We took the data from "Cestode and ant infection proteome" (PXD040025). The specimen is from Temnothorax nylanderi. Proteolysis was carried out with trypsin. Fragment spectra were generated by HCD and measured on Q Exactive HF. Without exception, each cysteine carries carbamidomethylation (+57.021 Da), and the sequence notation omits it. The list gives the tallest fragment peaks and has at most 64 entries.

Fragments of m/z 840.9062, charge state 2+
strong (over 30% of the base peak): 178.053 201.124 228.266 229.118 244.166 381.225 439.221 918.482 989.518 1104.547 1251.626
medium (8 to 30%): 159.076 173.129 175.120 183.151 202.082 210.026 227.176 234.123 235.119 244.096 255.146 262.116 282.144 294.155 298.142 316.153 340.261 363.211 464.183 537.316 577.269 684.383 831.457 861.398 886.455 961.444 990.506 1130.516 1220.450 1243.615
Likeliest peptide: DLSNFDASFFGVHPK
Posterior probability: 0.99
Molecular formula: C78H109N19O23
Calculated mass: 1679.7944 Da
Precursor mass error: +2.1 ppm
Share of listed intensity explained: 54%
Neutral mass: 1679.798 Da
Order not shown by the fragments: D1-L2, G11-V12, P14-K15
Annotated peaks: 159.076 = int. AS, 201.124 = a(2), 202.082 = int. SN, 229.118 = b(2), 235.119 = int. HP, 244.166 = y(2), 294.155 = int. GVH, 298.142 = b(3)-H2O, 316.153 = b(3), 381.225 = y(3), 537.316 = y(5), 577.269 = b(5), 684.383 = y(6), 831.457 = y(7), 918.482 = y(8), 989.518 = y(9), 1104.547 = y(10), 1251.626 = y(11)